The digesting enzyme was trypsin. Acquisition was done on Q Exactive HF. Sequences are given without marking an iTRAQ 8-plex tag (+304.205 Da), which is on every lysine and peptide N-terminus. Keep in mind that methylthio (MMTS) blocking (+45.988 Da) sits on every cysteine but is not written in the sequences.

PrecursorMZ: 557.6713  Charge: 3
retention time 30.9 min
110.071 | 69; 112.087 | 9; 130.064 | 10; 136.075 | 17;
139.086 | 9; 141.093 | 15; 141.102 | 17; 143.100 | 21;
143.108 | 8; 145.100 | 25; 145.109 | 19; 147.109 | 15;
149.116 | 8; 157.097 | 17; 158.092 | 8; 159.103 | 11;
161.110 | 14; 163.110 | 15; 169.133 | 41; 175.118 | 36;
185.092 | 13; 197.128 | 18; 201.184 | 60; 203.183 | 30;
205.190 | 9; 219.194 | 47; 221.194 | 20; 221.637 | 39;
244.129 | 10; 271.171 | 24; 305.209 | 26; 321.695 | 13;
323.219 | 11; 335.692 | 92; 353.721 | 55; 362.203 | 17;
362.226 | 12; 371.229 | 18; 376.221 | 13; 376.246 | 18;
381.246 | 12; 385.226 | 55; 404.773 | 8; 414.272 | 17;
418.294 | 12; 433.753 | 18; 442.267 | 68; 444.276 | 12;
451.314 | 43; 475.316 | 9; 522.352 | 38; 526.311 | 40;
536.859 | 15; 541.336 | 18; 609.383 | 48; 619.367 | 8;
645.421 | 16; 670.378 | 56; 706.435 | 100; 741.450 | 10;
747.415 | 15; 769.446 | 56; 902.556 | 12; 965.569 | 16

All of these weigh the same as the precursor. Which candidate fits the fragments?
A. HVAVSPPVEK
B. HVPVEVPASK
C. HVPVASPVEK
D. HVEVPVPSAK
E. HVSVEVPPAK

The answer is D. Match counts for b and y ions: 5 for A, 10 for B, 5 for C, 16 for D and 6 for E.

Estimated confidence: 0.99
Peak identities: 451.314 is y1, 522.352 is y2, 609.383 is y3, 706.435 is y4, 353.721 is y4(2+), 902.556 is y6, 442.267 is b1, 221.637 is b1(2+), 541.336 is b2, 271.171 is b2(2+), 670.378 is b3, 335.692 is b3(2+), 769.446 is b4, 385.226 is b4(2+), 433.753 is b5(2+), 965.569 is b6, 376.221 is b4-H2O(2+), 414.272 is a1, 741.450 is a4, 157.097 is internal-PS-CO, 169.133 is internal-VP-CO, 185.092 is internal-PS, 197.128 is internal-VP, 110.071 is immonium H, 305.209 is whole tag